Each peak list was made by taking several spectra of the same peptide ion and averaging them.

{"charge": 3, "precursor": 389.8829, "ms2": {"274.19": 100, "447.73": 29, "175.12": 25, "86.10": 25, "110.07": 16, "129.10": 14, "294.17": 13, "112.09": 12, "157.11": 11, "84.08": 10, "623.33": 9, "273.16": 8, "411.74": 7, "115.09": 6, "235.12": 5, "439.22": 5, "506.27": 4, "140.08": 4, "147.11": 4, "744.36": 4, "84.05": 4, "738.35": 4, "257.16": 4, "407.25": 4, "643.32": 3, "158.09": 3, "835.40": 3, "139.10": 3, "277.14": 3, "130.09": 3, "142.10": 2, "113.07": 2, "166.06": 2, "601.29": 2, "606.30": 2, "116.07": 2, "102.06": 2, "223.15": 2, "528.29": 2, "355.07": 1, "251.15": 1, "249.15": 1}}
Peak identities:
- 175.12: y1 +R
- 274.19: y2 +V
- 273.16: y4++ +RD
- 506.27: y8++
- 294.17: b2 +RH
- 407.25: b3 +I
- 623.33: b5 +TD
- 447.73: b7++ +RD
- 157.11: y1-H2O
- 158.09: y1-NH3
- 257.16: y2-NH3
- 528.29: y4-NH3
- 643.32: y5-NH3
- 744.36: y6-NH3
- 277.14: b2-NH3
- 606.30: b5-NH3
- 439.22: b7-NH3++
- 223.15: HI-CO internal
- 251.15: HI internal
- 86.10: immonium L/I
- 110.07: immonium H
- 112.09: immonium R-NH3
Rank 1: RHITDRDVR, probability 99%
PTMs: none; Elemental formula: C47H82N20O15; Monoisotopic mass: 1166.6269 Da; Intensity explained: 78%; Cleavages seen: 6 of 8; Order not fixed by the main ion series: T4-D5, R6-D7

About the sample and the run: Species: Escherichia coli. Frag. method: HCD.